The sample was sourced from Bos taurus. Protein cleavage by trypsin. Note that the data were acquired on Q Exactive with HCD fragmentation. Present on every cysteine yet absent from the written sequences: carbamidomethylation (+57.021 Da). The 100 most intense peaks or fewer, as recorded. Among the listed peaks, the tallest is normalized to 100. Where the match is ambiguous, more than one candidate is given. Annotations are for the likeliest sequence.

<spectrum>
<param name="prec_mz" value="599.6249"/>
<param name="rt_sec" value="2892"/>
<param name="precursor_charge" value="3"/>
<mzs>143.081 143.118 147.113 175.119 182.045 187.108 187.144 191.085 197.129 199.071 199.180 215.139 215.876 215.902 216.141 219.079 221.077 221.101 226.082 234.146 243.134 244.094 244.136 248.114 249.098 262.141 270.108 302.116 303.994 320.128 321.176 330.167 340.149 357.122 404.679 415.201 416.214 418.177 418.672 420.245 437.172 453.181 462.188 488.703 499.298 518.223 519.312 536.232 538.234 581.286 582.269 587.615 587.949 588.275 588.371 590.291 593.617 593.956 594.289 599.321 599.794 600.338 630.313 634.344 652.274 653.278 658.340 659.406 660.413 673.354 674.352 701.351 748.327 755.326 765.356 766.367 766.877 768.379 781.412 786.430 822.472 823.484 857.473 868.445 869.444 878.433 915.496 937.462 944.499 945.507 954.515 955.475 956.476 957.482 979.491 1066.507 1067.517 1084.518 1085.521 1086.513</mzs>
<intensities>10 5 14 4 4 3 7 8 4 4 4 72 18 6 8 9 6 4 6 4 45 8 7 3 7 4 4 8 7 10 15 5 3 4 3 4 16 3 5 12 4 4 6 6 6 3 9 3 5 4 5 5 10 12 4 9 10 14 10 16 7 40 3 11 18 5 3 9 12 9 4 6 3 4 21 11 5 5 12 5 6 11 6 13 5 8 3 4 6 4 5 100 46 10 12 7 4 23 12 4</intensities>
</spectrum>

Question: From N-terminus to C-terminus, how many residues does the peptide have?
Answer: 17 residues in total.

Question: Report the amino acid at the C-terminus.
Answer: Lysine, written K.

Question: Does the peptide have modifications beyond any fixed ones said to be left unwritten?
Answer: None.

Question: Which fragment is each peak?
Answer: 147.11: y1 | 262.14: y2 | 416.21: y4 | 673.35: y7 | 786.43: y8 | 857.47: y9 | 944.50: y10 | 658.34: y13^2 | 768.38: b15^2 | 248.11: b2-18 | 249.10: b2-17 | 418.18: b7-18^2 | 418.67: b7-17^2 | 462.19: b8-17^2 | 582.27: b11-18^2 | 593.62: prec-18^3 | 593.96: prec-17^3 | 594.29: prec-17^3+i | 674.35: y7+i | 945.51: y10+i

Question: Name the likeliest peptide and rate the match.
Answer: {"QHTDSFHSALGSLPGDK": 0.99}
Likely interfering peptide: IESSFDVVSSK (2+), giving 234.15: y2 | 243.13: b2 | 321.18: y3 | 330.17: b3 | 420.25: y4 | 519.31: y5 | 634.34: y6 | 781.41: y7 | 868.45: y8 | 955.48: y9 | 1084.52: y10